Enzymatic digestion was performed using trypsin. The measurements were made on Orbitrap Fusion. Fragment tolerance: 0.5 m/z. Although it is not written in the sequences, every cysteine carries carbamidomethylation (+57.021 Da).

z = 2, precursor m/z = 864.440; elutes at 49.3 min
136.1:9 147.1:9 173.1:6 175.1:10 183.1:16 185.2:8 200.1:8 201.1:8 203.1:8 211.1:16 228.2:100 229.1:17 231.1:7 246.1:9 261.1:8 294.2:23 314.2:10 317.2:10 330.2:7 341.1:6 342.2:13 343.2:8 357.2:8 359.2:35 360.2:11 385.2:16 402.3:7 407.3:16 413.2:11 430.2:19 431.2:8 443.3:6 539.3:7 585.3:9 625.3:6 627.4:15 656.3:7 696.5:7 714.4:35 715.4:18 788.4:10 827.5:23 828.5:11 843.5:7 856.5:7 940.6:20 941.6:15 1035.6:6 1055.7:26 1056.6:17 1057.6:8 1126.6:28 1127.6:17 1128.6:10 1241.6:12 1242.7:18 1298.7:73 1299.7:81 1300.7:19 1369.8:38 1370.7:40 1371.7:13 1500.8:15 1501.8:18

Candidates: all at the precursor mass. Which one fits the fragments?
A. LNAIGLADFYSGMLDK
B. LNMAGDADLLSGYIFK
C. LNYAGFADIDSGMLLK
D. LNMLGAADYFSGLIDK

The answer is LNMAGDADLLSGYIFK, option B.

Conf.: 99%
Identified fragments:
136.1 immonium Y
147.1 y1
200.1 a2
211.1 b2-NH3
228.2 b2
294.2 y2
341.1 b3-H2O
342.2 b3-NH3
359.2 b3
360.2 b3 isotope
402.3 a4
407.3 y3
413.2 b4-NH3
430.2 b4
585.3 b6-NH3
627.4 y5
656.3 b7-NH3
696.5 y6-H2O
714.4 y6
715.4 y6 isotope
788.4 b8
827.5 y7
828.5 y7 isotope
940.6 y8
1055.7 y9
1056.6 y9 isotope
1126.6 y10
1127.6 y10 isotope
1241.6 y11
1298.7 y12
1369.8 y13
1370.7 y13 isotope
1500.8 y14